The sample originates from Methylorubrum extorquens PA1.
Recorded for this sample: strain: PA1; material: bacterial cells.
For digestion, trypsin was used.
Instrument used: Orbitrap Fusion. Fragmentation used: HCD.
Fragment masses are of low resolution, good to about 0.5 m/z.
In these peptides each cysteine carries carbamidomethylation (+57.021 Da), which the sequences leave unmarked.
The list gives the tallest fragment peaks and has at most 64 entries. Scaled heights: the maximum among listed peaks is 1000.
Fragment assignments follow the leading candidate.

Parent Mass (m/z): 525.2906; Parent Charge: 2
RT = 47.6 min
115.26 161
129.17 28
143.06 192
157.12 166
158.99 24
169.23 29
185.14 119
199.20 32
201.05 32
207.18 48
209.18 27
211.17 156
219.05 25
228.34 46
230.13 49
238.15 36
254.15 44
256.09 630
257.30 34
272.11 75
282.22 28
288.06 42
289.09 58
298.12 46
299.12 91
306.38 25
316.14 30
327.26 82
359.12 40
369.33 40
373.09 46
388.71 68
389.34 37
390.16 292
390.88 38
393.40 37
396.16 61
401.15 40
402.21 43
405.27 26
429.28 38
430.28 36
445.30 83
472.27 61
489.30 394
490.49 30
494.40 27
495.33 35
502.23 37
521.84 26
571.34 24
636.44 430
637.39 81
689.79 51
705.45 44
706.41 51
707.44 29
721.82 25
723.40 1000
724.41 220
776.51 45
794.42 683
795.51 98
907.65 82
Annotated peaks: 289.09 y2, 390.16 y3, 489.30 y4, 636.44 y5, 723.40 y6, 794.42 y7, 907.65 y8, 143.06 b2, 256.09 b3, 327.26 b4, 157.12 y1-H2O, 272.11 y2-NH3, 472.27 y4-NH3, 705.45 y6-H2O, 706.41 y6-NH3, 776.51 y7-H2O, 445.30 y8-H2O(2+), 238.15 b3-H2O, 396.16 b5-H2O, 115.26 a2, 299.12 a4, 490.49 y4 13C, 637.39 y5 13C, 707.44 y6-NH3 13C, 724.41 y6 13C, 795.51 y7 13C
Likeliest peptide: AALASFVTNR
Confidence: 99%
PTMs: none
Formula: C46H76N14O14
Monoisotopic mass: 1048.5665 Da
Mass error: +0.1 ppm
Matched intensity: 77%
Protein: 8-amino-7-oxononanoate synthase (rkpG, A0A1S1P5A9)
Species: Methylorubrum extorquens
Measured neutral mass: 1048.567 Da
Order not shown by the fragments: N9-R10